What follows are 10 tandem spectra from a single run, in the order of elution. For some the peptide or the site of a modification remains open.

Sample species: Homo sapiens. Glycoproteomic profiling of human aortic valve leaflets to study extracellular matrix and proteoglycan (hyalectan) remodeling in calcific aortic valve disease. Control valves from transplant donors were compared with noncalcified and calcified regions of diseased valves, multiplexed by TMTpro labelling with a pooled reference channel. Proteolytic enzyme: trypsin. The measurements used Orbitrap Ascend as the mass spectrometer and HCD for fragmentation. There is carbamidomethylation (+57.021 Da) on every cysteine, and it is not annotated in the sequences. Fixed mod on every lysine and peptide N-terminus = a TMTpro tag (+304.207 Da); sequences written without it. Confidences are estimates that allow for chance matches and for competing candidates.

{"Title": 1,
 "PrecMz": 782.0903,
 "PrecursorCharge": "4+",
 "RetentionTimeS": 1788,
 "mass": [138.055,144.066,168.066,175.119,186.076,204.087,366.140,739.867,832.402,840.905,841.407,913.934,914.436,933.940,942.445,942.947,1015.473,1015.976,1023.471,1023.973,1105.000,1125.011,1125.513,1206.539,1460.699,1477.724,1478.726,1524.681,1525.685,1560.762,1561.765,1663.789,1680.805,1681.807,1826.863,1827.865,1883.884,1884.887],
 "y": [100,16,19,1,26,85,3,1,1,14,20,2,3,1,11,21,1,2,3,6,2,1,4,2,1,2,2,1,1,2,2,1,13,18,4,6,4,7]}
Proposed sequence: no confident match

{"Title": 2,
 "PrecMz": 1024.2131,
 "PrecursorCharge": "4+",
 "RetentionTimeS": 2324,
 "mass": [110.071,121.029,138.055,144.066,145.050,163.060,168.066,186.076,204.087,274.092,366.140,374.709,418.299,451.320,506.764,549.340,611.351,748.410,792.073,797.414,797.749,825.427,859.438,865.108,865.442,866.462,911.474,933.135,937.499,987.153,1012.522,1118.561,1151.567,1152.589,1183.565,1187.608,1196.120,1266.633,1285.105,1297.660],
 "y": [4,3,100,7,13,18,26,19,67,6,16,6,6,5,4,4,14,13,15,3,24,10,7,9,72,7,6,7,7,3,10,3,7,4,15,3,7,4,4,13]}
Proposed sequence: LMSTEASQNITYHCK carrying about 1703 Da of N-glycan of unsettled composition (0.90)
Peak labels:
* 110.071 = imm(H)
* 138.055 = oxonium HexNAc fragment
* 144.066 = oxonium HexNAc fragment
* 168.066 = oxonium HexNAc-2H2O
* 186.076 = oxonium HexNAc-H2O
* 204.087 = oxonium HexNAc
* 366.140 = oxonium HexHexNAc
* 374.709 = y3(2+)
* 418.299 = b1
* 451.320 = y1
* 506.764 = y5(2+)
* 549.340 = b2
* 611.351 = y2
* 748.410 = y3
* 797.749 = Y0(3+)
* 865.442 = Y1(3+)
* 866.462 = b5
* 911.474 = y4
* 933.135 = Y2(3+)
* 937.499 = b6
* 987.153 = Y3(3+)
* 1012.522 = y5
* 1152.589 = b8
* 1196.120 = Y0(2+)
* 1266.633 = b9
* 1297.660 = Y1(2+)

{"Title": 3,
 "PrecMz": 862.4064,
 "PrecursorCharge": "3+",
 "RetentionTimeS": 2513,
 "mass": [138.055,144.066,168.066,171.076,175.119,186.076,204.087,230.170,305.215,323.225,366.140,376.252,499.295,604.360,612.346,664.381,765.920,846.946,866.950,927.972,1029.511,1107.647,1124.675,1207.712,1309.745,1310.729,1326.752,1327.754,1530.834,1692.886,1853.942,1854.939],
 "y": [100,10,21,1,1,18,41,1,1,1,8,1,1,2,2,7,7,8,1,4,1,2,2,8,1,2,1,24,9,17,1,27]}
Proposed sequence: ALVN(+1460.53)FTR (0.90)
Formula: C101[13C]7H178N16[15N]2O53 | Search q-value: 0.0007 | Protein's organism: Homo sapiens
Peak labels:
* 138.055 = oxonium HexNAc fragment
* 144.066 = oxonium HexNAc fragment
* 168.066 = oxonium HexNAc-2H2O
* 175.119 = y1
* 186.076 = oxonium HexNAc-H2O
* 204.087 = oxonium HexNAc
* 305.215 = whole tag
* 366.140 = oxonium HexHexNAc
* 376.252 = b1
* 664.381 = Y1(2+)
* 765.920 = Y2(2+)
* 846.946 = Y3(2+)
* 927.972 = Y4(2+)
* 1124.675 = Y0
* 1327.754 = Y1
* 1530.834 = Y2
* 1692.886 = Y3
* 1854.939 = Y4

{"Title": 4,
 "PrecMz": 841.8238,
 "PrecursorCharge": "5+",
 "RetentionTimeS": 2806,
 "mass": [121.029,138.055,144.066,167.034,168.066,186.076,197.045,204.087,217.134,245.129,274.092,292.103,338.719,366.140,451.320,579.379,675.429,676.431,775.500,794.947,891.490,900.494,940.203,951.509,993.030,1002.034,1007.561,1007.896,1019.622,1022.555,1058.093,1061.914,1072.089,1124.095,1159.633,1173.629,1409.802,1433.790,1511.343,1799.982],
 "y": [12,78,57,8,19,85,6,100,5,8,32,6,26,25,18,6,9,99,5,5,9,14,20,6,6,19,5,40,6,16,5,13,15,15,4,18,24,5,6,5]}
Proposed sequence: no peptide assigned

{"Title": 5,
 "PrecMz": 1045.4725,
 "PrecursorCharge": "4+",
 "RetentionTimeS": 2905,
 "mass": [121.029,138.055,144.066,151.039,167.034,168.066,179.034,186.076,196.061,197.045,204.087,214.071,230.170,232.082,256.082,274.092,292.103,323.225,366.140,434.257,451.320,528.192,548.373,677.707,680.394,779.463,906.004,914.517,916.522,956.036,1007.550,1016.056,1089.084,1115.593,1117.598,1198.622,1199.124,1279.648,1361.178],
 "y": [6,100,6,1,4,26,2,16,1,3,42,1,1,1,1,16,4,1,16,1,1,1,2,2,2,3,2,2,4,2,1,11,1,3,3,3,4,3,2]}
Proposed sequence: EVFVHPN(+2350.83)YSK (0.90)
Formula: C163[13C]14H278N22[15N]4O87 | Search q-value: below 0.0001 | Protein's organism: Homo sapiens
Peak labels:
* 138.055 = oxonium HexNAc fragment
* 144.066 = oxonium HexNAc fragment
* 168.066 = oxonium HexNAc-2H2O
* 186.076 = oxonium HexNAc-H2O
* 204.087 = oxonium HexNAc
* 274.092 = oxonium NeuAc-H2O
* 292.103 = oxonium NeuAc
* 366.140 = oxonium HexHexNAc
* 434.257 = b1
* 451.320 = y1
* 528.192 = oxonium Hex2HexNAc
* 677.707 = Y1(3+)
* 680.394 = b3
* 779.463 = b4
* 914.517 = Y0(2+)
* 916.522 = b5
* 1016.056 = Y1(2+)
* 1089.084 = Y1+Fuc(2+)
* 1117.598 = Y2(2+)
* 1198.622 = Y3(2+)
* 1199.124 = Y3(2+) iso1
* 1279.648 = Y4(2+)

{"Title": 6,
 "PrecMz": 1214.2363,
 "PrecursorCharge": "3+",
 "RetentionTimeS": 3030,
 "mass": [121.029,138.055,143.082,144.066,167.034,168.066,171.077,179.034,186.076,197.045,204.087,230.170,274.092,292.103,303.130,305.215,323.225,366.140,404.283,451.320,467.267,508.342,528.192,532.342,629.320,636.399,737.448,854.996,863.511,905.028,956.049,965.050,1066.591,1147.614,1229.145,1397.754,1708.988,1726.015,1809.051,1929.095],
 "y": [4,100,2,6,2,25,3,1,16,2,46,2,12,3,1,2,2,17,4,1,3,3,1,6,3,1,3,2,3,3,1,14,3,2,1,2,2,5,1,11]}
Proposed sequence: VQPFN(+1913.68)VTQGK as its M+1 isotope (0.90)
Formula: C139[13C]14H249N21[15N]4O74 | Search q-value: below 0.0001 | Protein's organism: Homo sapiens
Peak labels:
* 138.055 = oxonium HexNAc fragment
* 144.066 = oxonium HexNAc fragment
* 168.066 = oxonium HexNAc-2H2O
* 186.076 = oxonium HexNAc-H2O
* 204.087 = oxonium HexNAc
* 274.092 = oxonium NeuAc-H2O
* 292.103 = oxonium NeuAc
* 305.215 = whole tag
* 366.140 = oxonium HexHexNAc
* 404.283 = b1
* 451.320 = y1
* 467.267 = y6-NH3(2+)
* 508.342 = y2
* 528.192 = oxonium Hex2HexNAc
* 532.342 = b2
* 636.399 = y3
* 737.448 = y4
* 863.511 = Y0(2+)
* 965.050 = Y1(2+)
* 1066.591 = Y2(2+)
* 1147.614 = Y3(2+)
* 1726.015 = Y0
* 1929.095 = Y1

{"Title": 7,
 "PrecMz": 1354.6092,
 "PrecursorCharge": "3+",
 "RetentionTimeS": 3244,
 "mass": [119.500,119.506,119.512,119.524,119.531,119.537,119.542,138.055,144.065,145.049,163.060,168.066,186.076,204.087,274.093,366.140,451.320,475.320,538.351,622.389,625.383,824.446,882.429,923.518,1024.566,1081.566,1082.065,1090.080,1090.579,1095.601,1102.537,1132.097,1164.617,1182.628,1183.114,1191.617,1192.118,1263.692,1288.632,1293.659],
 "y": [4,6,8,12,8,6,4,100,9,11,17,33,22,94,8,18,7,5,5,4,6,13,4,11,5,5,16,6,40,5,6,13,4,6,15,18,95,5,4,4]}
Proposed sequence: GIFSDVTASVCNSSK, glycosylated (about 1882 Da of glycan, composition uncertain) (0.90)
Peak labels:
* 138.055 = oxonium HexNAc fragment
* 144.065 = oxonium HexNAc fragment
* 168.066 = oxonium HexNAc-2H2O
* 186.076 = oxonium HexNAc-H2O
* 204.087 = oxonium HexNAc
* 274.093 = oxonium NeuAc-H2O
* 366.140 = oxonium HexHexNAc
* 451.320 = y1
* 475.320 = b2
* 538.351 = y2
* 622.389 = b3
* 625.383 = y3
* 824.446 = b5
* 882.429 = y5-NH3
* 923.518 = b6
* 1024.566 = b7
* 1090.579 = Y0(2+)
* 1095.601 = b8
* 1164.617 = b9-H2O
* 1182.628 = b9
* 1192.118 = Y1(2+)
* 1263.692 = b10-H2O
* 1293.659 = Y2(2+)

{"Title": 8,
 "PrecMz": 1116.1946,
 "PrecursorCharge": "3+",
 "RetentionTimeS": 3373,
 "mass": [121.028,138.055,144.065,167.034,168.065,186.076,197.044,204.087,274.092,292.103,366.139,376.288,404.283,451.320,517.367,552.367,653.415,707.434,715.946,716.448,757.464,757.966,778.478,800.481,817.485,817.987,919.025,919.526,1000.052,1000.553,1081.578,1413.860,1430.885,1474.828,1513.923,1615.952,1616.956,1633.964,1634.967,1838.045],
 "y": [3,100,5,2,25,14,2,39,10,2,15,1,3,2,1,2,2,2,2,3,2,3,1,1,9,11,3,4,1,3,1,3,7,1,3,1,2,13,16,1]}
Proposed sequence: VLN(+1913.68)FTTK as its M+2 isotope (0.90)
Formula: C127[13C]14H232N16[15N]4O70 | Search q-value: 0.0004 | Protein's organism: Homo sapiens
Peak labels:
* 138.055 = oxonium HexNAc fragment
* 144.065 = oxonium HexNAc fragment
* 168.065 = oxonium HexNAc-2H2O
* 186.076 = oxonium HexNAc-H2O
* 204.087 = oxonium HexNAc
* 274.092 = oxonium NeuAc-H2O
* 292.103 = oxonium NeuAc
* 366.139 = oxonium HexHexNAc
* 376.288 = a1
* 404.283 = b1
* 451.320 = y1
* 517.367 = b2
* 552.367 = y2
* 653.415 = y3
* 715.946 = Y0(2+)
* 716.448 = Y0(2+) iso1
* 778.478 = b4
* 800.481 = y4
* 817.485 = Y1(2+)
* 817.987 = Y1(2+) iso1
* 919.025 = Y2(2+)
* 919.526 = Y2(2+) iso1
* 1000.052 = Y3(2+)
* 1000.553 = Y3(2+) iso1
* 1430.885 = Y0
* 1633.964 = Y1
* 1634.967 = Y1 iso1

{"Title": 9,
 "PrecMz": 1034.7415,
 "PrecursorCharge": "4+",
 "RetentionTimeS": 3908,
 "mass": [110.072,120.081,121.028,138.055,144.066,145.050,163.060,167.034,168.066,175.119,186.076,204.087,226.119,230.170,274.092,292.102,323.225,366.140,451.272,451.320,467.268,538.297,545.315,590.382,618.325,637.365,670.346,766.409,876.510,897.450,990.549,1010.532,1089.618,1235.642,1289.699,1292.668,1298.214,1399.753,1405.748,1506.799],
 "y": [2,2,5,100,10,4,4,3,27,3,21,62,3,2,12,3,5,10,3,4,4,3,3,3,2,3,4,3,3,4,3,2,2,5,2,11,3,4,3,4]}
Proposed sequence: VSVNTANVTLGPQLMEVTVYR carrying about 1541 Da of N-glycan of unsettled composition (0.90)
Peak labels:
* 138.055 = oxonium HexNAc fragment
* 144.066 = oxonium HexNAc fragment
* 168.066 = oxonium HexNAc-2H2O
* 175.119 = y1
* 186.076 = oxonium HexNAc-H2O
* 204.087 = oxonium HexNAc
* 226.119 = int PQ
* 366.140 = oxonium HexHexNAc
* 538.297 = y4
* 590.382 = b3
* 618.325 = y10(2+)
* 637.365 = y5
* 766.409 = y6
* 876.510 = b6
* 897.450 = y7
* 990.549 = b7
* 1010.532 = y8
* 1089.618 = b8
* 1235.642 = y10
* 1292.668 = y11
* 1298.214 = Y0(2+)
* 1399.753 = Y1(2+)
* 1405.748 = y12
* 1506.799 = y13

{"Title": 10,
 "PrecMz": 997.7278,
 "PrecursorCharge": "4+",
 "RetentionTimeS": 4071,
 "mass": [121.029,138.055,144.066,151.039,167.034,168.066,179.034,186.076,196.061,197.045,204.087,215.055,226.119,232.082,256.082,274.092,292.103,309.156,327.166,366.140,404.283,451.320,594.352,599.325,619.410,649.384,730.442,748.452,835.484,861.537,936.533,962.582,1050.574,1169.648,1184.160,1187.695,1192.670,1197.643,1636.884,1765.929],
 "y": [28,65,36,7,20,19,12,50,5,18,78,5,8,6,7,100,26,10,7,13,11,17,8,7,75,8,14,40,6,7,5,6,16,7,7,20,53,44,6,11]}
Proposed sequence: VSGTVSTNFPQTIEPAK and O-linked sugar of composition HexNAc2Hex2NeuAc3 (+1603.551 Da), position not fixed by the fragments (0.90)
Peak labels:
* 138.055 = oxonium HexNAc fragment
* 144.066 = oxonium HexNAc fragment
* 168.066 = oxonium HexNAc-2H2O
* 186.076 = oxonium HexNAc-H2O
* 204.087 = oxonium HexNAc
* 226.119 = int PQ
* 274.092 = oxonium NeuAc-H2O
* 292.103 = oxonium NeuAc
* 309.156 = int PQT-H2O
* 327.166 = int PQT
* 366.140 = oxonium HexHexNAc
* 404.283 = b1
* 451.320 = y1
* 594.352 = y8(2+)
* 619.410 = y3
* 649.384 = b4
* 730.442 = b5-H2O
* 748.452 = b5
* 835.484 = b6
* 861.537 = y5
* 936.533 = b7
* 962.582 = y6
* 1050.574 = b8
* 1169.648 = a9
* 1187.695 = y8
* 1192.670 = Y0(2+)
* 1197.643 = b9
* 1636.884 = b13
* 1765.929 = b14